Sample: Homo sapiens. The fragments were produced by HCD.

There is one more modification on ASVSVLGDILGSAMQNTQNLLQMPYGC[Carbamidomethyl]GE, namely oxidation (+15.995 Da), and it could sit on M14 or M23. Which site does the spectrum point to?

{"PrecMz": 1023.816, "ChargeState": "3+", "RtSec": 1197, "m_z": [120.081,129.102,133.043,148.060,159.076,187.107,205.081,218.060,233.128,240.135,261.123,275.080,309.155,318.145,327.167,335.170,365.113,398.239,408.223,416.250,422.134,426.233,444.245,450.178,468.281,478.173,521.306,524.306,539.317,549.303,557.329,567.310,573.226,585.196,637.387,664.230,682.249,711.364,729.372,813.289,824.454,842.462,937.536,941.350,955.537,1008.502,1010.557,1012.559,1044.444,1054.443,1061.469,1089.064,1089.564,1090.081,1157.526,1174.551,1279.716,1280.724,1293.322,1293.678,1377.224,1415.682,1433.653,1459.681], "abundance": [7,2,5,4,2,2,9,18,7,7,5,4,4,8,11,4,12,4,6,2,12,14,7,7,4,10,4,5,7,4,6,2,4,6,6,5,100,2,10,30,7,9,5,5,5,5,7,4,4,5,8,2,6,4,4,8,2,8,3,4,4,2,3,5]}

The modified site is M14, giving ASVSVLGDILGSAM[Oxidation]QNTQNLLQMPYGC[Carbamidomethyl]GE. ion(s): y7 at 813.289 and y8 at 941.350 | fits: M14 | does not fit: M23.

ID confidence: 0.99
Explained peaks:
682.25  y6
813.29  y7
218.06  internal-GC[Carbamidomethyl]
426.23  b5-H2O
422.13  y4
365.11  y3
327.17  b4-H2O
729.37  b8
478.17  internal-PYGC[Carbamidomethyl]
842.46  b9
205.08  y2
318.15  internal-PYG
539.32  b6-H2O
240.14  b3-H2O
444.25  b5
233.13  internal-PY-CO
824.45  b9-H2O
585.20  y5
557.33  b6
261.12  internal-PY
941.35  y8
937.54  b10-H2O
133.04  immonium C(cam)
955.54  b10
1012.56  b11
275.08  internal-GC[Carbamidomethyl]G
148.06  y1
187.11  internal-SV
416.25  a5
711.36  b8-H2O
159.08  b2